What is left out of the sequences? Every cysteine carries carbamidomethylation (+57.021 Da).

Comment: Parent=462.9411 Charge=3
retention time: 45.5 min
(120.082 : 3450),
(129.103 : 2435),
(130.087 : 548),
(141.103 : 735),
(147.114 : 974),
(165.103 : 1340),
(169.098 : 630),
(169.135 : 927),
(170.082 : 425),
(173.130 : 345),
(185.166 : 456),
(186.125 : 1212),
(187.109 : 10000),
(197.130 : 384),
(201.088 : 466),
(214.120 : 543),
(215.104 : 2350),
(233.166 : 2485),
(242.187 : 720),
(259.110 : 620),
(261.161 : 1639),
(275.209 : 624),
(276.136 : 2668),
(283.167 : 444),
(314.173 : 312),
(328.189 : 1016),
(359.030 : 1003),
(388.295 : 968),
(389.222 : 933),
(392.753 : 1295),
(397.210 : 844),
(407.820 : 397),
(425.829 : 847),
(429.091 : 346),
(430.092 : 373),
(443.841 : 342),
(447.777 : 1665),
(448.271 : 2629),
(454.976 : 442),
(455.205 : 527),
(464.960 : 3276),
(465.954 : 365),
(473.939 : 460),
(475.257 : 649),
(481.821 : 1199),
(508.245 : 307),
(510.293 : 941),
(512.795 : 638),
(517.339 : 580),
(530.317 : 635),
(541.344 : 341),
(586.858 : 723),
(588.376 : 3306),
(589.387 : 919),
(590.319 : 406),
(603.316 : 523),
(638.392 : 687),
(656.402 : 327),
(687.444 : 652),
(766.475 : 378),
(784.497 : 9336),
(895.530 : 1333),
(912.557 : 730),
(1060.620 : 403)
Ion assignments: 187.109 a2, 784.497 y7, 120.082 immonium F, 588.376 y5, 276.136 internal FQ, 448.271 y8-NH3++, 233.166 internal IF-CO, 129.103 y1-H2O, 215.104 b2, 447.777 y8-H2O++, 261.161 internal IF, 895.530 y8-NH3, 392.753 y7++, 328.189 b3, 147.114 y1, 388.295 y3, 510.293 internal PVAEL, 389.222 internal IFQ, 169.135 internal PV-CO, 397.210 internal PVAE, 912.557 y8, 586.858 y10++, 242.187 internal LK, 638.392 internal PVAELK, 687.444 y6, 475.257 b4, 530.317 y9++, 275.209 y2, 517.339 y4, 130.087 y1-NH3, 603.316 b5, 201.088 internal AE, 197.130 internal PV, 314.173 internal AEL
Assignment: N[Deamidated]VIFQPVAELKK [0.99]
Molecular formula: C65H107N15O18
From protein: ATP-dependent 6-phosphofructokinase, platelet type (PFKP, Q01813)
Location: 726-737
Organism: Homo sapiens
Precursor neutral mass: 1385.801 Da

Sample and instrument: The origin of the sample is Homo sapiens. The proteins underwent trypsin digestion. Method used for fragmentation: HCD.